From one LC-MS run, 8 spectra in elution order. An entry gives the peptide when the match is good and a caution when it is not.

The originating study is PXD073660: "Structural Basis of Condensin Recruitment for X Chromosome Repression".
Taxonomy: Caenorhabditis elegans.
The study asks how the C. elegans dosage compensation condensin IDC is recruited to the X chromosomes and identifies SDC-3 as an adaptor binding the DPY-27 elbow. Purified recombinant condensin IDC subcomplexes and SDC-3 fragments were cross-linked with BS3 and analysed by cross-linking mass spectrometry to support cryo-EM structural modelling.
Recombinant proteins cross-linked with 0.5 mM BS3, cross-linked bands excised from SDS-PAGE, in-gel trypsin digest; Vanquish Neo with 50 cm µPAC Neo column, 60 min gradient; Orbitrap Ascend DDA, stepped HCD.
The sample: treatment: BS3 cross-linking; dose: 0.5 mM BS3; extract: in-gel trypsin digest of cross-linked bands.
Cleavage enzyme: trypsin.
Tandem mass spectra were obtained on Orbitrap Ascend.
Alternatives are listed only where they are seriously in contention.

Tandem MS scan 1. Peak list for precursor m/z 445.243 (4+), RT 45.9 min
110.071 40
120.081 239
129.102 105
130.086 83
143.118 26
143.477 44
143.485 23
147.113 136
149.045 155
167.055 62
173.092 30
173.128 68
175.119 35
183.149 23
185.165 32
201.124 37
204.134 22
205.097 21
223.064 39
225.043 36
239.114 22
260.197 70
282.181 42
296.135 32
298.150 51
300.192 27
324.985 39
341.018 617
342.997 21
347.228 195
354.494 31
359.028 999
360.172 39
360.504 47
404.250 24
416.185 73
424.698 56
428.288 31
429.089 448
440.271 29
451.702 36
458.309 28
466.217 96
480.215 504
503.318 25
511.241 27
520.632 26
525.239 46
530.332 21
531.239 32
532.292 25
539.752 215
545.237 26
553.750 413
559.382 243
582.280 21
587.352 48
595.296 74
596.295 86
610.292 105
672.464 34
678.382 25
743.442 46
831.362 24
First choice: (+57.02)-THFHHNQFIIVSLK (unlikely); TH(+57.02)FHHNQFIIVSLK (unlikely); THFHH(+57.02)NQFIIVSLK (unlikely); THFH(+57.02)HNQFIIVSLK (unlikely)
Peak identities (top candidate):
110.071 40 imm H
120.081 239 imm F
129.102 105 y(1)-H2O
130.086 83 y(1)-NH3
143.118 26 ?
143.477 44 ?
143.485 23 ?
147.113 136 y(1)
149.045 155 ?
167.055 62 ?
173.092 30 ?
173.128 68 ?
175.119 35 ?
183.149 23 ?
185.165 32 ?
201.124 37 ?
204.134 22 ?
205.097 21 ?
223.064 39 ?
225.043 36 ?
239.114 22 ?
260.197 70 y(2)
282.181 42 internal-IVS-H2O
296.135 32 b(2)
298.150 51 ?
300.192 27 internal-IVS
324.985 39 ?
341.018 617 ?
342.997 21 ?
347.228 195 y(3)
354.494 31 ?
359.028 999 ?
360.172 39 ?
360.504 47 ?
404.250 24 ?
416.185 73 b(6)++
424.698 56 ?
428.288 31 y(4)-H2O
429.089 448 ?
440.271 29 ?
451.702 36 ?
458.309 28 ?
466.217 96 ?
480.215 504 b(7)++
503.318 25 ?
511.241 27 ?
520.632 26 ?
525.239 46 ?
530.332 21 ?
531.239 32 ?
532.292 25 ?
539.752 215 ?
545.237 26 b(8)-NH3++
553.750 413 b(8)++
559.382 243 y(5)
582.280 21 ?
587.352 48 ?
595.296 74 ?
596.295 86 ?
610.292 105 b(9)++
672.464 34 y(6)
678.382 25 ?
743.442 46 ?
831.362 24 b(6)

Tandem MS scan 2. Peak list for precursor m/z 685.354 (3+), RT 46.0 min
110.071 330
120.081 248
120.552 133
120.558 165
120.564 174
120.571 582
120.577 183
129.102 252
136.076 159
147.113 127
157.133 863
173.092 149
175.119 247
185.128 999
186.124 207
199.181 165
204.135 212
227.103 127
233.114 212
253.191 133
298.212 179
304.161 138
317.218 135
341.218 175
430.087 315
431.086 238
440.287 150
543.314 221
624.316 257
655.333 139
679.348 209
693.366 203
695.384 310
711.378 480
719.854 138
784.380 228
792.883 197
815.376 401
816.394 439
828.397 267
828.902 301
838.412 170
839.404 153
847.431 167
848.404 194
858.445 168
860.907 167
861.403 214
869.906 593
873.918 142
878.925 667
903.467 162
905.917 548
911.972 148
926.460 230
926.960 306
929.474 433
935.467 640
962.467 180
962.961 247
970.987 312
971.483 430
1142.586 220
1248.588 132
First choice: LALTASHINQM(+15.99)FPNIH(+15.99)SK (unlikely); LALTASHINQM(+15.99)FP(+15.99)NIHSK (unlikely)
Peak identities (top candidate):
110.071 330 imm H
120.081 248 imm F
120.552 133 ?
120.558 165 ?
120.564 174 ?
120.571 582 ?
120.577 183 ?
129.102 252 y(1)-H2O
136.076 159 ?
147.113 127 y(1)
157.133 863 a(2)
173.092 149 internal-TA
175.119 247 ?
185.128 999 b(2)
186.124 207 ?
199.181 165 ?
204.135 212 ?
227.103 127 ?
233.114 212 ?
253.191 133 ?
298.212 179 b(3)
304.161 138 ?
317.218 135 ?
341.218 175 ?
430.087 315 ?
431.086 238 ?
440.287 150 ?
543.314 221 ?
624.316 257 ?
655.333 139 ?
679.348 209 prec-H2O+++
693.366 203 y(6)-H2O
695.384 310 ?
711.378 480 y(6)
719.854 138 ?
784.380 228 ?
792.883 197 y(13)++
815.376 401 ?
816.394 439 ?
828.397 267 y(14)++
828.902 301 y(14)++ 13C
838.412 170 ?
839.404 153 ?
847.431 167 ?
848.404 194 ?
858.445 168 y(7)
860.907 167 ?
861.403 214 ?
869.906 593 ?
873.918 142 ?
878.925 667 y(15)++
903.467 162 y(16)-CH4SO++
905.917 548 ?
911.972 148 ?
926.460 230 y(16)-H2O++
926.960 306 y(16)-NH3++
929.474 433 ?
935.467 640 y(16)++
962.467 180 y(17)-NH3++
962.961 247 y(17)-NH3++ 13C
970.987 312 y(17)++
971.483 430 y(17)++ 13C
1142.586 220 ?
1248.588 132 ?

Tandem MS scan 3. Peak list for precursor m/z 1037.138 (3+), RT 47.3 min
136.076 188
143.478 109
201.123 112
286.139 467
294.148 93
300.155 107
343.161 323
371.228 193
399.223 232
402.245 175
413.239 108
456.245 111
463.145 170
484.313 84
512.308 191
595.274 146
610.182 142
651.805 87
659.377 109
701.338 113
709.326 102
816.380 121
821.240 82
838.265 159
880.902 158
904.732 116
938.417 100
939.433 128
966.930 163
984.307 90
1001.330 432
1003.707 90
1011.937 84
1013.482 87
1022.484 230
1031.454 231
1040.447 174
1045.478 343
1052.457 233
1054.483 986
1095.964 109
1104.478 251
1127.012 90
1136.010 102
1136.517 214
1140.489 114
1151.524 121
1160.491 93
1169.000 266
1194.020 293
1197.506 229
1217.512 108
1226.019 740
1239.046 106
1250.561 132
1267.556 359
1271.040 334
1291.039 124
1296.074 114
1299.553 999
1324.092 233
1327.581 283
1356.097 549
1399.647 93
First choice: VADILFNEQM(+15.99)D(+57.02)ETEVEERNEQDVQR (likely)
Peak identities:
136.076 188 ?
143.478 109 ?
201.123 112 ?
286.139 467 b(3)
294.148 93 ?
300.155 107 internal-ADI
343.161 323 internal-QDV
371.228 193 a(4)
399.223 232 b(4)
402.245 175 y(3)
413.239 108 internal-ADIL
456.245 111 ?
463.145 170 ?
484.313 84 a(5)
512.308 191 b(5)
595.274 146 ?
610.182 142 ?
651.805 87 y(10)++
659.377 109 b(6)
701.338 113 y(11)++
709.326 102 ?
816.380 121 y(13)++
821.240 82 ?
838.265 159 ?
880.902 158 y(14)++
904.732 116 ?
938.417 100 ?
939.433 128 ?
966.930 163 y(15)++
984.307 90 ?
1001.330 432 ?
1003.707 90 ?
1011.937 84 ?
1013.482 87 ?
1022.484 230 ?
1031.454 231 prec-NH3+++
1040.447 174 y(16)++
1045.478 343 ?
1052.457 233 ?
1054.483 986 ?
1095.964 109 y(17)-NH3++
1104.478 251 y(17)++
1127.012 90 ?
1136.010 102 ?
1136.517 214 ?
1140.489 114 ?
1151.524 121 ?
1160.491 93 y(18)-NH3++
1169.000 266 y(18)++
1194.020 293 y(19)-CH4SO++
1197.506 229 ?
1217.512 108 y(19)-NH3++
1226.019 740 y(19)++
1239.046 106 ?
1250.561 132 ?
1267.556 359 y(20)-CH4SO++
1271.040 334 ?
1291.039 124 y(20)-NH3++
1296.074 114 ?
1299.553 999 y(20)++
1324.092 233 y(21)-CH4SO++
1327.581 283 ?
1356.097 549 y(21)++
1399.647 93 ?

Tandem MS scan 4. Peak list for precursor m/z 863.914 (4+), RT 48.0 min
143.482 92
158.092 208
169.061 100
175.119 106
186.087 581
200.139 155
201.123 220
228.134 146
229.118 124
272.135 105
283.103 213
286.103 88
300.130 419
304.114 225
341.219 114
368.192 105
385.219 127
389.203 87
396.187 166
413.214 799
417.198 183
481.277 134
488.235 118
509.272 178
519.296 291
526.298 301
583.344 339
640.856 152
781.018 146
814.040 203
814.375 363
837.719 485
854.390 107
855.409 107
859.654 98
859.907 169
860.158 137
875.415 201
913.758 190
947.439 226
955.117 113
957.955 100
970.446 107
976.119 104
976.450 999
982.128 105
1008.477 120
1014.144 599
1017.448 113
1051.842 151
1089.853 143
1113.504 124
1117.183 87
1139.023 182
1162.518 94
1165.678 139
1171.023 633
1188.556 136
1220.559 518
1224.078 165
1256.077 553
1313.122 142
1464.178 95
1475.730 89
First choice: NANLISTDIAVDN(-17.03)DVNM(+15.99)EEDDKPGPSRPATVR (likely)
Peak identities:
143.482 92 ?
158.092 208 a(2)
169.061 100 b(2)-NH3
175.119 106 y(1)
186.087 581 b(2)
200.139 155 internal-NL-CO
201.123 220 internal-IS
228.134 146 internal-NL
229.118 124 internal-DI
272.135 105 a(3)
283.103 213 b(3)-NH3
286.103 88 internal-STD-H2O
300.130 419 b(3)
304.114 225 internal-STD
341.219 114 internal-NLI
368.192 105 ?
385.219 127 y(7)-NH3++
389.203 87 ?
396.187 166 b(4)-NH3
413.214 799 b(4)
417.198 183 internal-ISTD
481.277 134 ?
488.235 118 ?
509.272 178 b(5)-NH3
519.296 291 y(10)++
526.298 301 b(5)
583.344 339 y(11)++
640.856 152 y(12)++
781.018 146 y(21)+++
814.040 203 y(22)+++
814.375 363 y(22)+++ 13C
837.719 485 y(23)+++
854.390 107 ?
855.409 107 ?
859.654 98 prec-NH3++++
859.907 169 prec-NH3++++ 13C
860.158 137 prec-NH3++++ 13C2
875.415 201 y(24)+++
913.758 190 y(25)+++
947.439 226 y(26)+++
955.117 113 ?
957.955 100 y(17)++
970.446 107 ?
976.119 104 ?
976.450 999 y(27)+++
982.128 105 ?
1008.477 120 ?
1014.144 599 y(28)+++
1017.448 113 ?
1051.842 151 y(29)+++
1089.853 143 y(30)+++
1113.504 124 y(20)++
1117.183 87 ?
1139.023 182 y(21)-CH4SO++
1162.518 94 y(21)-NH3++
1165.678 139 y(11)
1171.023 633 y(21)++
1188.556 136 y(22)-CH4SO++
1220.559 518 y(22)++
1224.078 165 y(23)-CH4SO++
1256.077 553 y(23)++
1313.122 142 ?
1464.178 95 y(27)++
1475.730 89 ?

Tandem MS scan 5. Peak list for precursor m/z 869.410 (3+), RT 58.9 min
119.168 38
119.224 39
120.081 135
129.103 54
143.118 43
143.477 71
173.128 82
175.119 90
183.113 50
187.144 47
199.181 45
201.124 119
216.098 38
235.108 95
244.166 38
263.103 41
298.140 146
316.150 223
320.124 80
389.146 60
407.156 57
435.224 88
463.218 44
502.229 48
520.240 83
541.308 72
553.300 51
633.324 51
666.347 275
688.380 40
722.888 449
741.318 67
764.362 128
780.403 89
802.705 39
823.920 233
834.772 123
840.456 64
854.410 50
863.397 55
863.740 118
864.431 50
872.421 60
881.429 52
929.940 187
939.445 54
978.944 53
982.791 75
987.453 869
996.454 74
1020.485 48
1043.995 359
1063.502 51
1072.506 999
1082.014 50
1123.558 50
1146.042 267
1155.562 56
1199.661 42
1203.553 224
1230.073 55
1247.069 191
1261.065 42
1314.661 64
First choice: LSDFGLDD(-18.01)DSDLPEFNRFPPATR (possible); LSDFGLDDD(-18.01)SDLPEFNRFPPATR (unlikely)
Peak identities (top candidate):
119.168 38 ?
119.224 39 ?
120.081 135 imm F
129.103 54 ?
143.118 43 ?
143.477 71 ?
173.128 82 a(2)
175.119 90 y(1)
183.113 50 b(2)-H2O
187.144 47 ?
199.181 45 ?
201.124 119 b(2)
216.098 38 ?
235.108 95 internal-DF-CO
244.166 38 ?
263.103 41 internal-DF
298.140 146 b(3)-H2O
316.150 223 b(3)
320.124 80 internal-DFG
389.146 60 ?
407.156 57 internal-SDFG
435.224 88 a(4)
463.218 44 b(4)
502.229 48 b(5)-H2O
520.240 83 b(5)
541.308 72 y(5)
553.300 51 y(9)++
633.324 51 b(6)
666.347 275 y(11)++
688.380 40 y(6)
722.888 449 y(12)++
741.318 67 ?
764.362 128 y(20)+++
780.403 89 y(13)++
802.705 39 y(21)+++
823.920 233 y(14)++
834.772 123 ?
840.456 64 ?
854.410 50 ?
863.397 55 ?
863.740 118 prec-NH3+++
864.431 50 ?
872.421 60 y(15)-H2O++
881.429 52 y(15)++
929.940 187 y(16)++
939.445 54 ?
978.944 53 y(17)-NH3++
982.791 75 ?
987.453 869 y(17)++
996.454 74 ?
1020.485 48 ?
1043.995 359 y(18)++
1063.502 51 y(19)-H2O++
1072.506 999 y(19)++
1082.014 50 ?
1123.558 50 ?
1146.042 267 y(20)++
1155.562 56 ?
1199.661 42 ?
1203.553 224 y(21)++
1230.073 55 ?
1247.069 191 y(22)++
1261.065 42 ?
1314.661 64 y(11)-NH3

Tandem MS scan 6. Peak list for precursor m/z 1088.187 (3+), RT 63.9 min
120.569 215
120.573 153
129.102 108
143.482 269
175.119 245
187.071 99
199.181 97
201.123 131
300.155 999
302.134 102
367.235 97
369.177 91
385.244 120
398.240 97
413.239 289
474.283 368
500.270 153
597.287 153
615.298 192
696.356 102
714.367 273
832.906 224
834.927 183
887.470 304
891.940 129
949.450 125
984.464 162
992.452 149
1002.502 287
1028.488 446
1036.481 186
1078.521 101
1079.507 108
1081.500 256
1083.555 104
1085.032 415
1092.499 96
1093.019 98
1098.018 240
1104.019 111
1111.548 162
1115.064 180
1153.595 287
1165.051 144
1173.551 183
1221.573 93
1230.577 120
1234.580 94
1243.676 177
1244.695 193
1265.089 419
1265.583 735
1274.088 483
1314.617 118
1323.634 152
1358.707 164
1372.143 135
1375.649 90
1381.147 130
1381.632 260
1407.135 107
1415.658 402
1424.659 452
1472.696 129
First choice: no reliable match

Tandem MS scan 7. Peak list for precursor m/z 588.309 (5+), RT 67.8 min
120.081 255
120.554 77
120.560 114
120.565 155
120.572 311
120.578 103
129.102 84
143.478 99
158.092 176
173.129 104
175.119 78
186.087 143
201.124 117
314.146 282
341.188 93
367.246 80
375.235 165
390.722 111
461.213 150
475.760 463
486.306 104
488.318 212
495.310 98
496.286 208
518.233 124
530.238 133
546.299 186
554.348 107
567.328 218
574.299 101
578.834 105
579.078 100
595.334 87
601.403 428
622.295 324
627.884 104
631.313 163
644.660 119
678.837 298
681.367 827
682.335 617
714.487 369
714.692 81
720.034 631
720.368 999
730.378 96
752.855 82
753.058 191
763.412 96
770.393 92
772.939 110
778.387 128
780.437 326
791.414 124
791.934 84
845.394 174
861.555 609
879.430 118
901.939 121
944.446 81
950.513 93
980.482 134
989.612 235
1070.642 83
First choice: unidentified

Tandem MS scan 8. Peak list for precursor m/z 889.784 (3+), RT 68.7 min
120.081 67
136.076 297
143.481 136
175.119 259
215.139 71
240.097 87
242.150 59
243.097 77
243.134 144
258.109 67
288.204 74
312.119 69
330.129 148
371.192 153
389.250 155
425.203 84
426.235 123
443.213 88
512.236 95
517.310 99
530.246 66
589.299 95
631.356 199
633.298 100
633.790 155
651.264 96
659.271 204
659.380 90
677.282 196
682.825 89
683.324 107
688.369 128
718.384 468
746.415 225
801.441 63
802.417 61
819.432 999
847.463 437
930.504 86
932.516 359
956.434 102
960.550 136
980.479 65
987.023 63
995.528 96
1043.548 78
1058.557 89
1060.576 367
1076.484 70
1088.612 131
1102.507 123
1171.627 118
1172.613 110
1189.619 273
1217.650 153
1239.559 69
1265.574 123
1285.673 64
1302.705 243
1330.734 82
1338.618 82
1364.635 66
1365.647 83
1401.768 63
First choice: (+43.01)-TDSLSMPSIQYVLEQLTSNQTLR (possible)
Peak identities:
120.081 67 ?
136.076 297 imm Y
143.481 136 ?
175.119 259 y(1)
215.139 71 internal-LT
240.097 87 internal-EQ-H2O
242.150 59 internal-IQ
243.097 77 ?
243.134 144 internal-LE
258.109 67 internal-EQ
288.204 74 y(2)
312.119 69 ?
330.129 148 ?
371.192 153 internal-LEQ
389.250 155 y(3)
425.203 84 ?
426.235 123 internal-PSIQ
443.213 88 ?
512.236 95 ?
517.310 99 y(4)
530.246 66 ?
589.299 95 internal-PSIQY
631.356 199 y(5)
633.298 100 ?
633.790 155 ?
651.264 96 ?
659.271 204 ?
659.380 90 ?
677.282 196 ?
682.825 89 ?
683.324 107 ?
688.369 128 internal-PSIQYV
718.384 468 y(6)
746.415 225 ?
801.441 63 ?
802.417 61 ?
819.432 999 y(7)
847.463 437 ?
930.504 86 ?
932.516 359 y(8)
956.434 102 ?
960.550 136 ?
980.479 65 ?
987.023 63 y(17)-NH3++
995.528 96 y(17)++
1043.548 78 y(9)-NH3
1058.557 89 ?
1060.576 367 y(9)
1076.484 70 ?
1088.612 131 ?
1102.507 123 ?
1171.627 118 ?
1172.613 110 ?
1189.619 273 y(10)
1217.650 153 ?
1239.559 69 ?
1265.574 123 ?
1285.673 64 y(11)-NH3
1302.705 243 y(11)
1330.734 82 ?
1338.618 82 ?
1364.635 66 ?
1365.647 83 b(12)
1401.768 63 y(12)